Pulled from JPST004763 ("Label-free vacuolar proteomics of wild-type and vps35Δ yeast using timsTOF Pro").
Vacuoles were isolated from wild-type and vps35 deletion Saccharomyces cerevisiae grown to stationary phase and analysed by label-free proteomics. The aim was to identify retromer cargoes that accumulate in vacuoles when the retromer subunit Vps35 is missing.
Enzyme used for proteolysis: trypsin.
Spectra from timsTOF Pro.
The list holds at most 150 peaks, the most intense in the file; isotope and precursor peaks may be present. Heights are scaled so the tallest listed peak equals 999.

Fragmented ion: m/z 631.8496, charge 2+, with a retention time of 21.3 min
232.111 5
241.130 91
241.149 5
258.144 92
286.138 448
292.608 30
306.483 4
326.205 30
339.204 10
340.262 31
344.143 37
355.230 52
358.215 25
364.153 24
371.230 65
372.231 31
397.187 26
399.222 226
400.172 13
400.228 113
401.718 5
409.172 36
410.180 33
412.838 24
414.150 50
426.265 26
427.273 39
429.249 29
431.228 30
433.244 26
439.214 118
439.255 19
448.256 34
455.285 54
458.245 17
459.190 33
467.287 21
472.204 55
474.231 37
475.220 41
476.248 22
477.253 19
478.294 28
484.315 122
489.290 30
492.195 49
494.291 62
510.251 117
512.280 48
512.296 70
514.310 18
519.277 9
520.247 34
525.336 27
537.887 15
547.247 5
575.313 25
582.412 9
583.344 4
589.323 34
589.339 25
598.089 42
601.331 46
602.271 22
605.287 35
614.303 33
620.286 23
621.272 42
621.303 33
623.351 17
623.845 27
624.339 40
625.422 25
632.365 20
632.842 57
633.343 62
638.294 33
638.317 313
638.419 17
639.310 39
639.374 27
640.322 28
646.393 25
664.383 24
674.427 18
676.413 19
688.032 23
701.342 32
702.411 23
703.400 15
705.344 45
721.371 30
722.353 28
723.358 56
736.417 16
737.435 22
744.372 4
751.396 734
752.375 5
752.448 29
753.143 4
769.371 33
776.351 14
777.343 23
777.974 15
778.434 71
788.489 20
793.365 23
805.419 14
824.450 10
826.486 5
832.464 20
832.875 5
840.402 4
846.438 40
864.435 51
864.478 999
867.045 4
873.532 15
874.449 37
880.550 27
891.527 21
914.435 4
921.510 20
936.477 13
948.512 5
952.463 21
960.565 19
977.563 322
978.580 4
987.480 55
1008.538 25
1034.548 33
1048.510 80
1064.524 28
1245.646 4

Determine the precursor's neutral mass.
In daltons, 1261.685, from (m/z − 1.00728) × 2.

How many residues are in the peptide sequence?
It contains 11 residues.

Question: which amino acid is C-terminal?
Lysine, i.e. K.

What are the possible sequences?
DGLILLQAYEK
ID confidence: high
Next best: none

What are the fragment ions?
258.144 a(3), 286.138 b(3), 355.230 LLQ internal, 371.230 a(4), 372.231 a(4) M+1, 399.222 b(4), 400.228 b(4) M+1, 426.265 LLQA internal, 439.214 y(3), 476.248 LQAY internal, 489.290 y(8)++, 494.291 b(5)-H2O, 510.251 y(4), 638.317 y(5), 736.417 b(7)-NH3, 751.396 y(6), 864.478 y(7), 977.563 y(8)